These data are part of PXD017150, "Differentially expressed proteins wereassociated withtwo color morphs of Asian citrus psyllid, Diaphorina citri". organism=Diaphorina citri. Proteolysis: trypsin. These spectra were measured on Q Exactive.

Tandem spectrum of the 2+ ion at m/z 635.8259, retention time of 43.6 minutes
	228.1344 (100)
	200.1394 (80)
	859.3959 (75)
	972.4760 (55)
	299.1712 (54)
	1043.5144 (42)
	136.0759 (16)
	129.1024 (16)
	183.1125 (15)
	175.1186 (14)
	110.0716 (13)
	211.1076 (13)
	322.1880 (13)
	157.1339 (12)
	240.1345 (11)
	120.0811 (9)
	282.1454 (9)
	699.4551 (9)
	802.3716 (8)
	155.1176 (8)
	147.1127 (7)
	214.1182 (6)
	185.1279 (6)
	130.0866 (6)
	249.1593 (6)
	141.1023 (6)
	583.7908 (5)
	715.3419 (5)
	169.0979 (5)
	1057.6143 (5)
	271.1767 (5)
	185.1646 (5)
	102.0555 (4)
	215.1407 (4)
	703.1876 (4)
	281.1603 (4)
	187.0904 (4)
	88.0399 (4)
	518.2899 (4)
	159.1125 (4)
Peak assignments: imm. E 102.0555, imm. F 120.0811, imm. Y 136.0759, int(LA-CO) 157.1339, y1 175.1186, int(LA) 185.1279, a2 200.1394, b2-NH3 211.1076, b2 228.1344, a3 271.1767, b3-H2O 281.1603, b3-NH3 282.1454, b3 299.1712, y2 322.1880, y5 715.3419, y6 802.3716, y7 859.3959, y8 972.4760, y9 1043.5144
Putative IDs:
  NLAIGSTYEFR (very high, 99%)
Modifications: none
Bonds covered: 7 of 10
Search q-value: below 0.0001
Residues whose order the peaks leave open: N1-L2, T7-E9